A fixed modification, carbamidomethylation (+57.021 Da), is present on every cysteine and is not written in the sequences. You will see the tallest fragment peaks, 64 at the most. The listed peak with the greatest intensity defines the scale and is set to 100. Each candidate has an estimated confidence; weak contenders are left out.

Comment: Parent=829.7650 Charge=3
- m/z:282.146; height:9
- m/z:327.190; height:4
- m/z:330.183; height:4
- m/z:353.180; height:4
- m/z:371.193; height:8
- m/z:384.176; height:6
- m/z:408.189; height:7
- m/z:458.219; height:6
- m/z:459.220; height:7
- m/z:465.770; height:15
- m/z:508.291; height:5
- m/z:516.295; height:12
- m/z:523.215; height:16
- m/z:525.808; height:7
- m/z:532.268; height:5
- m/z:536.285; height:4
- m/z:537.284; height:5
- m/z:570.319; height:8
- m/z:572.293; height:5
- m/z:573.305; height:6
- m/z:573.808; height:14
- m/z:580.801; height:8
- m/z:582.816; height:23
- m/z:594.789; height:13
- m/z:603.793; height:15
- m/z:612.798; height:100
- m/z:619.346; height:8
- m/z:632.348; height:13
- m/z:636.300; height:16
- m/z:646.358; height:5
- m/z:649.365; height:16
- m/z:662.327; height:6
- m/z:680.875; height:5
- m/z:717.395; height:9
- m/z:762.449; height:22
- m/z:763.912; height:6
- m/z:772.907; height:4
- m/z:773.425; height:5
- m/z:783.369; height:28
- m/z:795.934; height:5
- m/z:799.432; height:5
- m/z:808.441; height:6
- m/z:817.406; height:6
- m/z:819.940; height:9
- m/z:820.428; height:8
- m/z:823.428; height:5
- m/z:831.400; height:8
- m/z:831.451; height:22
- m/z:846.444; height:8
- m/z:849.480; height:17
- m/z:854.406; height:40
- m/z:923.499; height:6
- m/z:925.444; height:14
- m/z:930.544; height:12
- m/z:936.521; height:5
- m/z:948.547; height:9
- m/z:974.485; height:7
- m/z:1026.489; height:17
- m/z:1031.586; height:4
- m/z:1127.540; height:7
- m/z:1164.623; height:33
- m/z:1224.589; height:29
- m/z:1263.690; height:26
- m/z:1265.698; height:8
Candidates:
1. DIIGHILSVTDVPTTAAFLDNM[Oxidation]K: 0.99
Mods: oxidation on M22
Formula: C110H179N27O36S
Calculated monoisotopic mass: 2486.2727 Da
Share of listed intensity explained: 71%
Cleavages seen: 15 of 22
Neutral mass: 2486.273 Da
Peak assignments: 408.19: y3, 523.22: y4, 636.30: y5, 783.37: y6, 854.41: y7, 925.44: y8, 1026.49: y9, 1127.54: y10, 1224.59: y11, 612.80: y11 2+, 662.33: y12 2+, 536.29: b5, 649.37: b6, 762.45: b7, 849.48: b8, 948.55: b9, 1164.62: b11, 582.82: b11 2+, 1263.69: b12, 632.35: b12 2+, 680.88: b13 2+, 459.22: y4-CH4SO, 580.80: y11-CH4SO 2+, 603.79: y11-H2O 2+, 930.54: b9-H2O, 465.77: b9-H2O 2+, 1031.59: b10-H2O, 516.30: b10-H2O 2+, 573.81: b11-H2O 2+, 808.44: b16-H2O 2+, 371.19: internal PTTA

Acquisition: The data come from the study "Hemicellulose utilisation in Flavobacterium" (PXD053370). Organism of origin: Flavobacterium sp. F52. Whole-cell proteomics of Flavobacterium strains grown on xyloglucan versus glucose as sole carbon source to identify the machinery for xyloglucan utilisation. Triplicate cultures were compared by label-free quantification, revealing an induced polysaccharide utilisation locus (XyGUL). Sample details: material: whole cells; medium: minimal A medium with glucose. Digested with trypsin. The mass spectrometer was Orbitrap Fusion.